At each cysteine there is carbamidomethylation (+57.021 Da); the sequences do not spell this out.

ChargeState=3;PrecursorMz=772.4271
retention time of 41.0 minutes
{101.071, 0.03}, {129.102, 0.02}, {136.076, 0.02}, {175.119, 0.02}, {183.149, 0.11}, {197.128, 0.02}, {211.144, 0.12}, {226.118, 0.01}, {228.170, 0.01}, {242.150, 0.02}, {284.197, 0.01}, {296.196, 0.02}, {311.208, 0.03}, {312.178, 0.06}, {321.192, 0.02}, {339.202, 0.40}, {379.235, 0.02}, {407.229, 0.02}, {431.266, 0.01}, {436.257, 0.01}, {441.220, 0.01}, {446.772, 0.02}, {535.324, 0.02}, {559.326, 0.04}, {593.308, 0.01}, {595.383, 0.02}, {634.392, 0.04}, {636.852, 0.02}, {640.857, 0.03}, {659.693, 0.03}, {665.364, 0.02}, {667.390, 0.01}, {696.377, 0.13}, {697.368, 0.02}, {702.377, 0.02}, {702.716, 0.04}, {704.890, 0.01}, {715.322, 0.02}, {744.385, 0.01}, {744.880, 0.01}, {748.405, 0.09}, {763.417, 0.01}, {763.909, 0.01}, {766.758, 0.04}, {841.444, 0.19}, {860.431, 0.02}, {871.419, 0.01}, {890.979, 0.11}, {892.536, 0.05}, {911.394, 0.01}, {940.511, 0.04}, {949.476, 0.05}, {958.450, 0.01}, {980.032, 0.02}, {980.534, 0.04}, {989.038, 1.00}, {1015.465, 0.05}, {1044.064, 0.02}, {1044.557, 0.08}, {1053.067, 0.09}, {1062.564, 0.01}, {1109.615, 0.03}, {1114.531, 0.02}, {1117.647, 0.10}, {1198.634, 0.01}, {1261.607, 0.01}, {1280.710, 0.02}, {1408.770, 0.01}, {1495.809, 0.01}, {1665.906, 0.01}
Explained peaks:
- 989.038: y16^2+
- 339.202: b3
- 841.444: y13^2+
- 696.377: y11-NH3^2+
- 211.144: b2
- 183.149: a2
- 890.979: y14^2+
- 1117.647: y9
- 748.405: y12^2+
- 1053.067: y17^2+
- 1044.557: y17-NH3^2+
- 312.178: y2
- 892.536: y7
- 559.326: y9^2+
- 702.716: y17^3+ M+1
- 940.511: y15^2+
- 766.758: p-NH3^3+
- 980.534: y16-NH3^2+
- 634.392: b6
- 659.693: y16^3+
- 101.071: Q immonium
- 311.208: a3
- 640.857: y10^2+
- 1109.615: y18^2+
- 1044.064: y17-H2O^2+
- 136.076: Y immonium
- 535.324: b5
- 702.377: y17^3+
- 446.772: y7^2+
- 175.119: y1
- 321.192: b3-H2O
- 697.368: internal PVVWSQ
- 980.032: y16-H2O^2+
- 296.196: internal PVV
- 1280.710: y10
- 197.128: internal PV
- 242.150: internal LQ
- 1495.809: y12
- 667.390: y5
- 704.890: y11^2+
- 1198.634: b10
- 226.118: internal QP
- 1408.770: y11
- 1062.564: b18-NH3^2+
- 436.257: b4
- 441.220: y3
Peptide: PLQPVVWSQYPQPKLLEHR
Confidence: 0.99
Chemical formula: C109H167N29O27
Matched intensity: 88%
Bond coverage: 15 of 18
Precursor neutral mass: 2314.259 Da
Order not shown by the fragments: P11-Q12, P13-K14

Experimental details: Experimental condition: run type: standard. MS/MS fragmentation: HCD. Origin: chemical peptide synthesis.